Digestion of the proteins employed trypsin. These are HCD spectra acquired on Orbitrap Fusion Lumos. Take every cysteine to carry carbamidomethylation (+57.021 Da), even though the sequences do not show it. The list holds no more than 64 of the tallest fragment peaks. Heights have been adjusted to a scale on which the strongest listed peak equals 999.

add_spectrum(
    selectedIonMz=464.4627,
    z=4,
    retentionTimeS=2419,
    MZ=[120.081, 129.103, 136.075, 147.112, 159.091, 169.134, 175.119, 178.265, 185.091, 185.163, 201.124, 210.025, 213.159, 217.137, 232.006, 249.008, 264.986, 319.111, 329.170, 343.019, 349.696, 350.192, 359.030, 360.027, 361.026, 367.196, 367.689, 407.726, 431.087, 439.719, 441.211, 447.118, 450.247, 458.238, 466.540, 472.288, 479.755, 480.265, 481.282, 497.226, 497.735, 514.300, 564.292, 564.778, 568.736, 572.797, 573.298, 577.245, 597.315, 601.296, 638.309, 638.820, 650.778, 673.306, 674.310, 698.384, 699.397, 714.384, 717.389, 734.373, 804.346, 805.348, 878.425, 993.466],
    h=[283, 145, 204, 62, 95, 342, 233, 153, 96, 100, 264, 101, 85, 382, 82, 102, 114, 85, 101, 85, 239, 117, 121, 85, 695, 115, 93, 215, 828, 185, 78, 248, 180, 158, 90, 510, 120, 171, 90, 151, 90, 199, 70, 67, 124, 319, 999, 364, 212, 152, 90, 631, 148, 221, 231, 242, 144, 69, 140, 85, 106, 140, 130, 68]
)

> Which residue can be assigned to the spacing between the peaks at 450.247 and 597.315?
They sit 147.068 apart, and that matches phenylalanine (F) (residue mass 147.068).

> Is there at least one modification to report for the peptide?
No reportable modification.

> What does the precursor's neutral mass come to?
1853.822 Da, calculated as (m/z − 1.00728) × 4.

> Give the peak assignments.
y_9^2+: 577.25
immonium F: 120.08
y_1: 175.12
y_4: 597.32
y_7^2+: 439.72
y_3: 450.25
b_4: 458.24
y_8^2+: 497.23
y_10^2+: 650.78
y_7: 878.43
y_9-NH3^2+: 568.74
y_5^2+: 367.69
y_11^3+: 466.54
y_5: 734.37
b_4-NH3: 441.21
y_8: 993.47

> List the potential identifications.
SKNQPFCDGSHFFQR
Assignment confidence: 99%

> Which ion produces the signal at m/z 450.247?
m/z 450.247 = y_3; the last 3 residues (FQR), charge 1+.

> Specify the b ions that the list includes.
b4.

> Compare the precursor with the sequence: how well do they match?
By calculation the m/z is 464.4640, which means an error of -2.7 ppm.

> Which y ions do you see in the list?
y1, y3, y4, y5, y7, y8, y9, y10 and y11.